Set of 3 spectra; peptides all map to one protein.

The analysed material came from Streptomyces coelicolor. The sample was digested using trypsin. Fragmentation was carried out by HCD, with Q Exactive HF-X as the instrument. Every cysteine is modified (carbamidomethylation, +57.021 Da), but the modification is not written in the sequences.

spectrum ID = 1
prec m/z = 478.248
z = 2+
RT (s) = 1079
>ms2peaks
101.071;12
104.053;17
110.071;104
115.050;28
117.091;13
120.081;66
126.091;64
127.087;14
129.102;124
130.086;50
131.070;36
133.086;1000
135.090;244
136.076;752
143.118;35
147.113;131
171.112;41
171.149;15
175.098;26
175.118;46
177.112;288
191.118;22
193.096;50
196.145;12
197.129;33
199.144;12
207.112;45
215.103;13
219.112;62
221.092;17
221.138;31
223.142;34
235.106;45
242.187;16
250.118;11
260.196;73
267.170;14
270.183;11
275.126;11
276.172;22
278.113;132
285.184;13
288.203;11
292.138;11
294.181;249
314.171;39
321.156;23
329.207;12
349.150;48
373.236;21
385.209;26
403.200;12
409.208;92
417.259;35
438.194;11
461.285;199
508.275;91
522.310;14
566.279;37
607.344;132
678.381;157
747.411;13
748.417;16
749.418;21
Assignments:
147.113	y1 +K
294.181	y2 +F
409.208	y3 +D
508.275	y4 +V
607.344	y5 +V
678.381	y6 +A
115.050	b2 +GG
278.113	b3 +Y
349.150	b4 +A
129.102	y1-H2O
130.086	y1-NH3
276.172	y2-H2O
250.118	a3
321.156	a4
270.183	internal AVV
314.171	internal VVD
385.209	internal AVVD
120.081	imm. F
136.076	imm. Y
Likeliest peptide: GGYAVVDFK
Reliability: 99%

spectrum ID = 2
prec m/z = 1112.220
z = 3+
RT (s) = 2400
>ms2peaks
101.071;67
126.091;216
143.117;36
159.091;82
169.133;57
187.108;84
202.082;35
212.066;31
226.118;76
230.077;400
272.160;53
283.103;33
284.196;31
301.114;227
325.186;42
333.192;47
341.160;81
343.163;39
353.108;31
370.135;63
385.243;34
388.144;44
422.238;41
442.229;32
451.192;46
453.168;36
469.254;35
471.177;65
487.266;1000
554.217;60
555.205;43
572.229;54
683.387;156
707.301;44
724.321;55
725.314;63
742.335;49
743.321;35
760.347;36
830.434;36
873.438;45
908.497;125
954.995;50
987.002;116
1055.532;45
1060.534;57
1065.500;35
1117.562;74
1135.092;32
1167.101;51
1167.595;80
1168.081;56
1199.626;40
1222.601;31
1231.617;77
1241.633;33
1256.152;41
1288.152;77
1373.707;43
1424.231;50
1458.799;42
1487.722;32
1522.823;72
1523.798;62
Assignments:
333.192	y2 +WK
487.266	y4 +PG
683.387	y6 +PV
908.497	y8 +PQ
1055.532	y9 +M[Oxidation]
1241.633	y11 +SV
830.434	y15 2+
987.002	y18 2+ +PTD
1060.534	y19 2+ +F
1117.562	y20 2+ +N
1231.617	y22 2+ +EV
1288.152	y23 2+ +L
230.077	b2 +DN
301.114	b3 +A
388.144	b4 +S
760.347	b7 +TTK[Acetyl]
873.438	b8 +L
469.254	y4-H2O
954.995	y18-CH4SO 2+
1222.601	y22-H2O 2+
1256.152	y23-CH4SO 2+
212.066	b2-H2O
283.103	b3-H2O
370.135	b4-H2O
572.229	b6-H2O
742.335	b7-H2O
743.321	b7-NH3
202.082	a2
187.108	internal SV
226.118	internal PQ
272.160	internal TK[Acetyl]
284.196	internal K[Acetyl]L
325.186	internal QPV
341.160	internal PGW
343.163	internal EVN
385.243	internal TK[Acetyl]L
422.238	internal PQPV
451.192	internal PTDH
101.071	imm. Q
126.091	imm. K(ac)-NH3
143.117	imm. K(ac)
159.091	imm. W
Likeliest peptide: DNASTTK[Acetyl]LEVNFPTDHPLASVM[Oxidation]PQPVPGWK
Reliability: 99%

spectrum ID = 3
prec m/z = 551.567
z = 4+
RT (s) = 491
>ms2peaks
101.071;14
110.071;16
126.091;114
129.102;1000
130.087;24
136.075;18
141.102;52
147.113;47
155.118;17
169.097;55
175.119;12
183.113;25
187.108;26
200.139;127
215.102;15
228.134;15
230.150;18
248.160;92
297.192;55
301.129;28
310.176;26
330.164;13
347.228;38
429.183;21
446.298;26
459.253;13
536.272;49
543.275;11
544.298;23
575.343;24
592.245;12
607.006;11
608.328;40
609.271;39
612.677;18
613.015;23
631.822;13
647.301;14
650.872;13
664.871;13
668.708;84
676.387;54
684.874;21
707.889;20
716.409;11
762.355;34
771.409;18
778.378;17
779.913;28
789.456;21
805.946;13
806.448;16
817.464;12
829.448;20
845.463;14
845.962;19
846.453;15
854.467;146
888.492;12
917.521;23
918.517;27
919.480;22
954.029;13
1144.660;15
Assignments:
147.113	y1 +K
248.160	y2 +T
347.228	y3 +V
446.298	y4 +V
575.343	y5 +E
676.387	y6 +T
917.521	y8 +QI
1144.660	y10 +GK[Acetyl]
684.874	y12 2+ +SH
805.946	y14 2+ +LE
854.467	y15 2+ +P
918.517	y16 2+ +K
612.677	y16 3+
954.029	y17 2+ +A
668.708	y18 3+ +P
200.139	b2 +AK
297.192	b3 +P
707.889	b13 2+
129.102	y1-H2O
130.087	y1-NH3
230.150	y2-H2O
845.463	y15-H2O 2+
845.962	y15-NH3 2+
183.113	b2-NH3
806.448	b15-NH3 2+
330.164	internal LES
101.071	imm. Q
110.071	imm. H
126.091	imm. K(ac)-NH3
613.015	y16 3+ M+1
Likeliest peptide: AKPAKPLESHGK[Acetyl]QITEVVTK
Reliability: 99%

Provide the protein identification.
Conserved hypothetical membrane protein (SCO3967, Q93J39).

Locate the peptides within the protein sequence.
GGYAVVDFK (39-47), DNASTTKLEVNFPTDHPLASVMPQPVPGWK (53-82), AKPAKPLESHGKQITEVVTK (88-107).

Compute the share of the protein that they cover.
23% coverage, from 59 of 253 residues.